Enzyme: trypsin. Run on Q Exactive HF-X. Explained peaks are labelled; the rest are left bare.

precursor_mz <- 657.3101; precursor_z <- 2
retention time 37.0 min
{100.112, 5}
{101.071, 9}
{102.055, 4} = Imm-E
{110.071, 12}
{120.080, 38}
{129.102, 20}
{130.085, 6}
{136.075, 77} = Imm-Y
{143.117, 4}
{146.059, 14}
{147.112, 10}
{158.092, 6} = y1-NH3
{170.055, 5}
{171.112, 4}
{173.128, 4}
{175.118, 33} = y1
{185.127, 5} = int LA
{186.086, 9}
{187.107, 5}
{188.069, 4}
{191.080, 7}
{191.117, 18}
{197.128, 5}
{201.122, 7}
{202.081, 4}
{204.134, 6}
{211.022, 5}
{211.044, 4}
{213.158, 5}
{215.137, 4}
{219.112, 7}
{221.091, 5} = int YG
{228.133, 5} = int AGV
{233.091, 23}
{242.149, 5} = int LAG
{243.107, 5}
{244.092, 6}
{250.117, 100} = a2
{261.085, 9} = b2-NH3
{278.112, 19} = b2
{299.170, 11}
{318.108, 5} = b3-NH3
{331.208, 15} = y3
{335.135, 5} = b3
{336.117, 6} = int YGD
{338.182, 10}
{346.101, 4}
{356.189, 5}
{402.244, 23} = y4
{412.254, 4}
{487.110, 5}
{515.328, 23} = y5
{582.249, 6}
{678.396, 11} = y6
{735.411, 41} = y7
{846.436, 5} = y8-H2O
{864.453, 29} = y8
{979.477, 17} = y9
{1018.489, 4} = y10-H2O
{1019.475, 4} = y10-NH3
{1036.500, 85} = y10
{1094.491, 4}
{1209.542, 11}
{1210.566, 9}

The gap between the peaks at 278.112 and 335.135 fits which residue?
The difference is 57.023, which corresponds to glycine (G), residue mass 57.021.

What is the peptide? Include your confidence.
  NYGDEGYLAGVR	very high, 99%

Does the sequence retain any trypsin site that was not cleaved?
No site was missed.

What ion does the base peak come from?
m/z 250.117 = a2; the first 2 residues (NY), charge 1+, minus CO.

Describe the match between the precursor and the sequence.
We calculate m/z 657.3097, so the error is +0.7 ppm.

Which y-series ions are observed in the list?
y1, y3, y4, y5, y6, y7, y8, y9 and y10.